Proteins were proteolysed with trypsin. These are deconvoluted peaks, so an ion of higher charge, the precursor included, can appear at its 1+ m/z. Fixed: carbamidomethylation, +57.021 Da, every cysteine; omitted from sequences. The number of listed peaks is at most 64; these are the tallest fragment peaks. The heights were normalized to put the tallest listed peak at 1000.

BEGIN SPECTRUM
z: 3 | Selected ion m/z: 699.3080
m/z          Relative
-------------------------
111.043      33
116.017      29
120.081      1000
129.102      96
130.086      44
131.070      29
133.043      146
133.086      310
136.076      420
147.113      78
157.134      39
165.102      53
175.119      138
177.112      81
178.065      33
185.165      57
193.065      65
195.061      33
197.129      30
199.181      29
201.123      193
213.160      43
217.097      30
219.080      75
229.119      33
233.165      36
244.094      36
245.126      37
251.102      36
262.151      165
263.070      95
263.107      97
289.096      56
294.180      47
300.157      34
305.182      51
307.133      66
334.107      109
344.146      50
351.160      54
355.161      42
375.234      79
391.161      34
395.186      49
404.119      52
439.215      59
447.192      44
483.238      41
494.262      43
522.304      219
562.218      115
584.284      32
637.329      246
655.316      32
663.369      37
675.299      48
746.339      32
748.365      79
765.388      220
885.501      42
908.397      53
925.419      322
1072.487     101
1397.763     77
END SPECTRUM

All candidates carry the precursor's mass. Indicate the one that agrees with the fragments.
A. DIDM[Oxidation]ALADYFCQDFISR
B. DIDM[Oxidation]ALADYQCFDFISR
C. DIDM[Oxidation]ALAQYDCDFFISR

A, i.e. DIDM[Oxidation]ALADYFCQDFISR. Count of matched b and y ions: 13 for A, 11 for B and 9 for C.

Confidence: firm, 99%
What each peak is: y1 175.119, y2 262.151, y3 375.234, y4 522.304, y5 637.329, y6 765.388, y7 925.419, y8 1072.487, b2 229.119, b3 344.146, b5 562.218, b6 675.299, b7 746.339, y2-NH3 245.126, y6-NH3 748.365, y7-NH3 908.397, a2 201.123, internal-M[Oxidation]A 219.080, internal-QD 244.094, internal-DM[Oxidation] 263.070, internal-DF 263.107, internal-CQ 289.096, internal-LAD 300.157, internal-DM[Oxidation]A 334.107, internal-QDF 391.161, internal-CQD 404.119, internal-IDM[Oxidation]A 447.192, F immonium 120.081, C(cam) immonium 133.043, Y immonium 136.076